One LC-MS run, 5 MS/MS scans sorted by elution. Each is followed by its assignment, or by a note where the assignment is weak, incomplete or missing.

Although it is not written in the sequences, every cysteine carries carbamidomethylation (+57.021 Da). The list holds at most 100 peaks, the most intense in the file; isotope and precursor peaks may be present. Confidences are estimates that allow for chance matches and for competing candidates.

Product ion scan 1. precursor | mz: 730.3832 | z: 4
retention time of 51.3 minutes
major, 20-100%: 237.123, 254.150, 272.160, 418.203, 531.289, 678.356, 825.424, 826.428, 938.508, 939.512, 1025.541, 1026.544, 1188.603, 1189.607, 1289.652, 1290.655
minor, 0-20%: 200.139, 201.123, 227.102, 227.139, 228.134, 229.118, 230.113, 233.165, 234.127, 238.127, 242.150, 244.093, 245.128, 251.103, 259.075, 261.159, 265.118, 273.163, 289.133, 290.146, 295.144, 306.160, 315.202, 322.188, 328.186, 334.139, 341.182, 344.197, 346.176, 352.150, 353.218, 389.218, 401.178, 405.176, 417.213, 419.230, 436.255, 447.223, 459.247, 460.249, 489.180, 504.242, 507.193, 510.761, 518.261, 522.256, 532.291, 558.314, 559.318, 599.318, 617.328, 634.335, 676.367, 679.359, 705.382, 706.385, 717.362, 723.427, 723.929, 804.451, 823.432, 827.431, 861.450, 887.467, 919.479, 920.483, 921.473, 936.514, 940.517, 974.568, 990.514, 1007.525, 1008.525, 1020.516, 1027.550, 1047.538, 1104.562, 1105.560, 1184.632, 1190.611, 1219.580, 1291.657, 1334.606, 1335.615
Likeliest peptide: unassigned

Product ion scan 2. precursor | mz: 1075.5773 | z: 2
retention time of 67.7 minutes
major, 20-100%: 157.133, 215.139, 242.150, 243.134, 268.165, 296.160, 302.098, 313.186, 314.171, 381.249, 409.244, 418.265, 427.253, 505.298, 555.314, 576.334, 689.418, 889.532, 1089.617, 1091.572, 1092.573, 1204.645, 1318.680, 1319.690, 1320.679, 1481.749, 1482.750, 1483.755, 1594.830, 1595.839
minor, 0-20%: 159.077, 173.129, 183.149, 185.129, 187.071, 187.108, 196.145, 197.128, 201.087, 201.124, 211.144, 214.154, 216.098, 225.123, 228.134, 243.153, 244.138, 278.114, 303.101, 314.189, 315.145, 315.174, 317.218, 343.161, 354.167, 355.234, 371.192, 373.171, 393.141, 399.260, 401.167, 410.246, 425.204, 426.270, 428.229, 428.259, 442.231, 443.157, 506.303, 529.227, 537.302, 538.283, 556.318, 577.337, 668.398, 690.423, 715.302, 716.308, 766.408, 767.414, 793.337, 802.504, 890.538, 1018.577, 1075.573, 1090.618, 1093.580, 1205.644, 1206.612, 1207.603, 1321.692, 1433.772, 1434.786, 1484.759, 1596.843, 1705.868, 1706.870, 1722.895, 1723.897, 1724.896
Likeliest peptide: unidentified
A peptide near this m/z would explain some peaks: DADVQWIIDPLDGTTNFVK (2+, m/z 1074.04): b2 187.071, b3 302.098, b4 401.167, b5 529.227, b6 715.302, y7 766.408, y10 1091.572, y12 1319.690

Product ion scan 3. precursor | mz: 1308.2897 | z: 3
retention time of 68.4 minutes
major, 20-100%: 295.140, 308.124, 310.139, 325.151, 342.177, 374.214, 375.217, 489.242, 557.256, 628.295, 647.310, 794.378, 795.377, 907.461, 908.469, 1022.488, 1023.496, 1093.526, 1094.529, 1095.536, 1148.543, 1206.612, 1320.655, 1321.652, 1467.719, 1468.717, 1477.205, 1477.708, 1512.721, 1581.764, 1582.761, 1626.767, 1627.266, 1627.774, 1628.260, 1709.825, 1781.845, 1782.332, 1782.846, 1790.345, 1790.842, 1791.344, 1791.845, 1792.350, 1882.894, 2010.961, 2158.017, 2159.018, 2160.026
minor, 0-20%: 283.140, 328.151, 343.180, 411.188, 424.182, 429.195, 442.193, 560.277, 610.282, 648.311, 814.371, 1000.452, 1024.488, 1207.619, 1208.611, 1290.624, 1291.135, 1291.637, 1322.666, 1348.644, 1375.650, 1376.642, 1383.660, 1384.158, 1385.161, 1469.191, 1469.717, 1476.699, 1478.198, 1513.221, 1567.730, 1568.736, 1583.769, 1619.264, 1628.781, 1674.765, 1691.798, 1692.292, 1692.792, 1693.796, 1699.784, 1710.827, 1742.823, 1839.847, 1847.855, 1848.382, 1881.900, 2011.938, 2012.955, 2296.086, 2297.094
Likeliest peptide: unknown
A peptide near this m/z would explain some peaks: NINPTETQAWADLTAHFETAQNFNLADLFSADAQR (3+, m/z 1307.62): b3 342.177, y3 374.214, y4 489.242, y5 560.277, y6 647.310, y7 794.378, y8 907.461, y9 1022.488, y10 1093.526, y11 1206.612, y12 1320.655, y13 1467.719, y14 1581.764, b15 1626.767, y15 1709.825, y17 1881.900, y18 2010.961, y19 2158.017

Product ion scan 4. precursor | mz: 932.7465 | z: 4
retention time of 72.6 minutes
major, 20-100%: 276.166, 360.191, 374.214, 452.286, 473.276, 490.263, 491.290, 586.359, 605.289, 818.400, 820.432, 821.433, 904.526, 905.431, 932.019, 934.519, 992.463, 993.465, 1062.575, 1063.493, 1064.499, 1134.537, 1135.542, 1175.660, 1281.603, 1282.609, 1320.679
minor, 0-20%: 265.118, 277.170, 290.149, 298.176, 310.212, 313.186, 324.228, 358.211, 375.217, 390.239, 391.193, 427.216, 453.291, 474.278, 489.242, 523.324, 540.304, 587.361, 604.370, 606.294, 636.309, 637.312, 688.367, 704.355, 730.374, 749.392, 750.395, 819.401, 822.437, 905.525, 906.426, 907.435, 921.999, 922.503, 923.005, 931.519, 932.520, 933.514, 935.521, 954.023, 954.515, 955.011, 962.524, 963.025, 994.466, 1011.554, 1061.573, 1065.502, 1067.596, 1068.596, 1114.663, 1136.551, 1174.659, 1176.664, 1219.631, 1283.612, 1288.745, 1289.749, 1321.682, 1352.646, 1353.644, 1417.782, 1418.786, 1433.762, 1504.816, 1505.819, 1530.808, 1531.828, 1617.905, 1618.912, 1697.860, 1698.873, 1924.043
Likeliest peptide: unassigned

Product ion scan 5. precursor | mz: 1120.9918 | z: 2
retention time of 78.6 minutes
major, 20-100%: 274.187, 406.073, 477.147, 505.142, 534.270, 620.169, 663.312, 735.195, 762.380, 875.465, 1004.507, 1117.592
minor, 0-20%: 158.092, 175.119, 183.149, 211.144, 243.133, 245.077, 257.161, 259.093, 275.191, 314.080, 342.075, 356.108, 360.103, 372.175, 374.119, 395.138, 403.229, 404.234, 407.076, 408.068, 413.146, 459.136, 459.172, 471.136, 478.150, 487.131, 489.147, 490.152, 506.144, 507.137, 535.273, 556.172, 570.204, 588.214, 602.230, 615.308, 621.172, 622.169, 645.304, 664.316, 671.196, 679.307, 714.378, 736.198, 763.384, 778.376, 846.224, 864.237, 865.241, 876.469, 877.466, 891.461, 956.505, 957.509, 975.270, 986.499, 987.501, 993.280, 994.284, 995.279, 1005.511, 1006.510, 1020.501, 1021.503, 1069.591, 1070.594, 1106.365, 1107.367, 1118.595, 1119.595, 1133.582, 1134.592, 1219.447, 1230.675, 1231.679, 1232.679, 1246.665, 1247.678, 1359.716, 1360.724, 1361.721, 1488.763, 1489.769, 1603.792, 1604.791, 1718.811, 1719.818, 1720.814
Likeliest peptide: unassigned

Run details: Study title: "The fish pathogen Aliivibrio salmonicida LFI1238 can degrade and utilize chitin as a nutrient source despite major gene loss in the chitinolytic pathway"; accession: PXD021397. The sample was prepared from Aliivibrio salmonicida LFI1238. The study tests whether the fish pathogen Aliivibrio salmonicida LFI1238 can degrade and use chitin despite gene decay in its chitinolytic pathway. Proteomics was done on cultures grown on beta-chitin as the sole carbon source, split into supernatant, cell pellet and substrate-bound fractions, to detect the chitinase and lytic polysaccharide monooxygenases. Experimental condition: strain: LFI1238; medium: minimal medium with 1% beta-chitin as sole carbon source; time: mid-exponential phase. The sample was digested using trypsin. Mass spectrometer: Q Exactive. Fragmentation method: HCD.